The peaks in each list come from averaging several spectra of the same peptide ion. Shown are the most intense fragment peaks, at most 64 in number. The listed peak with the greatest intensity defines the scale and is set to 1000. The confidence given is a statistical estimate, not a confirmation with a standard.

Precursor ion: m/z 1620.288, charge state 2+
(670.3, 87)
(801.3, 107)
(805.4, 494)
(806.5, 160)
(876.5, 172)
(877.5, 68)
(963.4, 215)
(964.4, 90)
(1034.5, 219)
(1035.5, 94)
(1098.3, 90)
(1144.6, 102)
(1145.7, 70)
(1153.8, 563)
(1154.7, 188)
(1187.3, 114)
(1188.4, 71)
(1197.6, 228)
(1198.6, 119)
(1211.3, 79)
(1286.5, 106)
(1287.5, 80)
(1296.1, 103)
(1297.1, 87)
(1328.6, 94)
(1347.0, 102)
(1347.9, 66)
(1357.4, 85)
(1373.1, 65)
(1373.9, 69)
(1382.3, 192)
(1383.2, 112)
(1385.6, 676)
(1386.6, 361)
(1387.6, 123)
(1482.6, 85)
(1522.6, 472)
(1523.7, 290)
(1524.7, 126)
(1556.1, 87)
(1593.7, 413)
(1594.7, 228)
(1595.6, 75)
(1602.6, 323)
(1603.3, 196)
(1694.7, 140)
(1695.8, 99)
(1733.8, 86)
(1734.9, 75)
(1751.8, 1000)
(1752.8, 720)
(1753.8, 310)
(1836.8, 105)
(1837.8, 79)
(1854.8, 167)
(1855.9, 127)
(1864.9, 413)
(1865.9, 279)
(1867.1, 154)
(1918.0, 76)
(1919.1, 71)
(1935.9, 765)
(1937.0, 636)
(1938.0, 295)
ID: EFAEATGIDSLAVAIGTAHGMYASAPALDFSR
Est. probability: 0.99
Other possibilities: n/a
Elemental formula: C143H219N37O47S
Calculated mass: 3238.5605 Da
Protein: D-tagatose-1,6-bisphosphate aldolase subunit GatY (gatY, P0C8J6)
Protein's organism: Escherichia coli
Order not fixed by the main ion series: E1-E4, A5-T6, G7-I8, S10-V13, S24-A25, P26-R32
Matched peaks: y17 1751.8, y19 1935.9, y17 13C 1752.8, y13 1385.6, y19 13C 1937.0, y23²⁺ 1153.8, y7 805.4, y14 1522.6, y15 1593.7, y18 1864.9, y13 13C 1386.6, y14 13C 1523.7, y18 13C 1865.9, y11 1197.6, y15 13C 1594.7, y10 1034.5, y9 963.4, y28²⁺ 1382.3, y8 or y17²⁺ 876.5, b19 1854.8, y7 13C 806.5, y16 1694.7, b19 13C 1855.9, y11 13C 1198.6, b8-H2O 801.3, b13-H2O 1286.5, b19-H2O 1836.8, y26²⁺ 1296.1, y23-H2O²⁺ 1144.6, y16 13C 1695.8, y12 1328.6, y10 13C 1035.5, y9 13C 964.4, y17-H2O 1733.8, b13-H2O 13C 1287.5, y24²⁺ 1211.3, b19-H2O 13C 1837.8, y19-H2O 1918.0, y17-H2O 13C 1734.9, y19-H2O 13C 1919.1, y28-H2O²⁺ 1373.1

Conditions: Sample organism: Escherichia coli. Fragmented using CID. Fragment masses are of low resolution, good to about 0.5 m/z.